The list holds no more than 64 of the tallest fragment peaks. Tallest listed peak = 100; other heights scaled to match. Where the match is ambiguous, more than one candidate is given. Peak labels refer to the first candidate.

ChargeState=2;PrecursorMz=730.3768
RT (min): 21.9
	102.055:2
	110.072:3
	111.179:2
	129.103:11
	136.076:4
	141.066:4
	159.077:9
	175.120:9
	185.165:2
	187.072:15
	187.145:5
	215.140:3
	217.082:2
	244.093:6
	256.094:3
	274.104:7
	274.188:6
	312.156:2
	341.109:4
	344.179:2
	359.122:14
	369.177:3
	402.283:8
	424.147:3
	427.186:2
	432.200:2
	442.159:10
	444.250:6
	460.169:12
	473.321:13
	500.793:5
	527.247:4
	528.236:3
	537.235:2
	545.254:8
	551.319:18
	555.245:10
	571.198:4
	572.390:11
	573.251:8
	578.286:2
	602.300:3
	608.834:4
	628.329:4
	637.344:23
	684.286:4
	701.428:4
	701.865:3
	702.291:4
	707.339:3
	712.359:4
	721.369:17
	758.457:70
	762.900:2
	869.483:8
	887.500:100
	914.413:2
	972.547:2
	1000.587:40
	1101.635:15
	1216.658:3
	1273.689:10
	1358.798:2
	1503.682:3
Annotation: Imm-E 102.055, a_2 159.077, y_1 175.120, b_2 187.072, TI-CO internal 187.145, TI internal 215.140, DT internal 217.082, b_3 244.093, GDT-H2O internal 256.094, GDT internal 274.104, y_2 274.188, b_4-H2O 341.109, b_4 359.122, y_3 402.283, b_5-H2O 442.159, y_8 2+ 444.250, b_5 460.169, y_4 473.321, y_9 2+ 500.793, y_10 2+ 551.319, b_6-H2O 555.245, y_5 572.390, b_6 573.251, y_11 2+ 608.834, y_12-H2O 2+ 628.329, y_12 2+ 637.344, b_7-H2O 684.286, y_6 701.428, y_13 2+ 701.865, b_7 702.291, precursor-H2O 2+ 721.369, y_7 758.457, y_8-H2O 869.483, y_8 887.500, y_9 1000.587, y_10 1101.635, y_11 1216.658, y_12 1273.689
Suggested sequence: GEGDTIEGEVAKVR 99%
PTMs: none | Theoretical neutral mass: 1458.7314 Da | Order not fixed by the main ion series: none

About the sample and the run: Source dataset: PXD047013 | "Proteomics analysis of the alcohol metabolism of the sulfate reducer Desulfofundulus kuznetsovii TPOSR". In terms of species, the sample is from Desulfofundulus sp. TPOSR. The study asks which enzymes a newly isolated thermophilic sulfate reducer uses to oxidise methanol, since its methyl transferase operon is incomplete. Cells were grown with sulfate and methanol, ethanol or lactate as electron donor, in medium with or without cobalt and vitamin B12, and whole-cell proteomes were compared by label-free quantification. Conditions of this sample: strain: TPOSR (DSM 110707); genome: GCF_011393055.1; material: cells; treatment: methanol (20 mM) as electron donor; time: mid-exponential phase. Digest: trypsin. Recorded with HCD fragmentation (instrument: Orbitrap Exploris 480).